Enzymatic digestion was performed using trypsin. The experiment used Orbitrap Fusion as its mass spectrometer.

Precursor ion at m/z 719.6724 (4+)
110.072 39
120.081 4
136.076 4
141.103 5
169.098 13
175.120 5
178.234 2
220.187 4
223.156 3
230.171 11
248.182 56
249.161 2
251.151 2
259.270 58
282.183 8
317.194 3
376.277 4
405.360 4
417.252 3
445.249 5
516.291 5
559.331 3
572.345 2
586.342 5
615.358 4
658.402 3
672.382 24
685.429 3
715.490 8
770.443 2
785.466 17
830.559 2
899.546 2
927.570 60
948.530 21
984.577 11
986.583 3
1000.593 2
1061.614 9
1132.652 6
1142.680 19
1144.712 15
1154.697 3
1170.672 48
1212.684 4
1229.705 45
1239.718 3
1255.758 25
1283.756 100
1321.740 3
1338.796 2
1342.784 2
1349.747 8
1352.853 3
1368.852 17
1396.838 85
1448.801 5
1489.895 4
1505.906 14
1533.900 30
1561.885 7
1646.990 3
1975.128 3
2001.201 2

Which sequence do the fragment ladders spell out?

Charge 4+ and m/z 719.6724 put the neutral mass of the precursor at 2874.660 Da.

Reading from the C-terminal end, the y series starts at water plus a proton (19.018):
y1 175.120: +156.102 = R
y3 317.194: +142.074 = a mass that would fit A + A
y4 445.249: +128.055 = Q
y5 516.291: +71.042 = A
y6 615.358: +99.067 = V
y7 672.382: +57.024 = G
y8 785.466: +113.084 = L/I
y9 948.530: +163.064 = Y
y10 1061.614: +113.084 = L/I
y11 1132.652: +71.038 = A
y12 1229.705: +97.053 = P
y13 1342.784: +113.079 = L/I
What is left from the last y ion to MH+: 1532.88 = an open gap

Here is the b series, read from the N-terminus and starting from a proton (1.007):
b? 715.490: +714.483 = a gap, perhaps K(+229.16) + Q, after taking off the terminal +229.16
b? 927.570: +212.080 = a gap, perhaps D + P
b? 1170.672: +243.102 = a gap, perhaps D + Q, or E + N, or G + W
b? 1283.756: +113.084 = L/I
b? 1396.838: +113.082 = L/I
b? 1533.900: +137.062 = H
b? 1646.990: +113.090 = L/I

What the steps support is <gap 714.483><gap 212.080><gap 243.102>LLHLPALYLGVAQ<gap 142.074>R; they leave the rest open. L is written for L/I.

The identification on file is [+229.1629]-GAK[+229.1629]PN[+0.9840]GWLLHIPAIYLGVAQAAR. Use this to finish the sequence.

The gap of 714.483 is [+229.1629]-GAK[+229.1629], calculated 714.479.
The gap of 212.080 is PN[+0.9840], calculated 212.080.
The gap of 243.102 is GW, calculated 243.101.
The gap of 142.074 is AA, calculated 142.074.
The whole peptide comes to 2874.664 Da, against 2874.660 measured.

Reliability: 98%
Peak identities:
110.072: imm. H
136.076: imm. Y
141.103: internal-PA-28
169.098: internal-PA
175.120: y1
223.156: internal-LH-28
230.171: whole tag
251.151: internal-LH
282.183: internal-IPA
317.194: y3
445.249: y4
516.291: y5
615.358: y6
672.382: y7
715.490: b3
785.466: y8
927.570: b5
948.530: y9
1061.614: y10
1132.652: y11
1142.680: a7
1170.672: b7
1212.684: y12-17
1229.705: y12
1255.758: a8
1283.756: b8
1342.784: y13
1368.852: a9
1396.838: b9
1505.906: a10
1533.900: b10
1646.990: b11